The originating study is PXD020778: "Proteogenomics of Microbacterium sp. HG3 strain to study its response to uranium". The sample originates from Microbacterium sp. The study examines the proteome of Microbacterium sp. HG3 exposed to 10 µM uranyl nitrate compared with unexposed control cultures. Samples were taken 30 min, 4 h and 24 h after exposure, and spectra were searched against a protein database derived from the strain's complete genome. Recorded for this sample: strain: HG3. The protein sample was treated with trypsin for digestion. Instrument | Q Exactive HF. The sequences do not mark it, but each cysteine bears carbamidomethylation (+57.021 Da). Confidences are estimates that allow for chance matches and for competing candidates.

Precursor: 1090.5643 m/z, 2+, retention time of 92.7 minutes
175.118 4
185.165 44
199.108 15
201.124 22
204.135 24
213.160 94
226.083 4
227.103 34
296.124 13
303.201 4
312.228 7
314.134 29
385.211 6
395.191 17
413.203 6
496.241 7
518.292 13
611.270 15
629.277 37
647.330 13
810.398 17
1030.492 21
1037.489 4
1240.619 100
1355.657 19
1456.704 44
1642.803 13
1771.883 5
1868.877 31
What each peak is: 204.135 [y2 +GK], 303.201 [y3 +V], 518.292 [y5 +TN], 647.330 [y6 +E], 810.398 [y7 +Y], 1030.492 [y9 +GY], 1240.619 [y11 +PL], 1355.657 [y12 +D], 1456.704 [y13 +T], 1642.803 [y15 +SV], 1868.877 [y17 +PE], 213.160 [b2 +IV], 312.228 [b3 +V], 185.165 [a2], 199.108 [PE-CO internal], 201.124 [VT internal], 227.103 [PE internal], 296.124 [PES-H2O internal], 314.134 [PES internal], 413.203 [VPES internal], 629.277 [PESVTD internal]
Likeliest peptide: IVVPESVTDPLGYYETNVGK
Certainty: high
Monoisotopic mass: 2179.1049 Da | Precursor neutral mass: 2179.114 Da | Stretches of unproven order: I1-V2, P4-E5, S6-V7, P10-L11, G12-Y13, T16-N17, G19-K20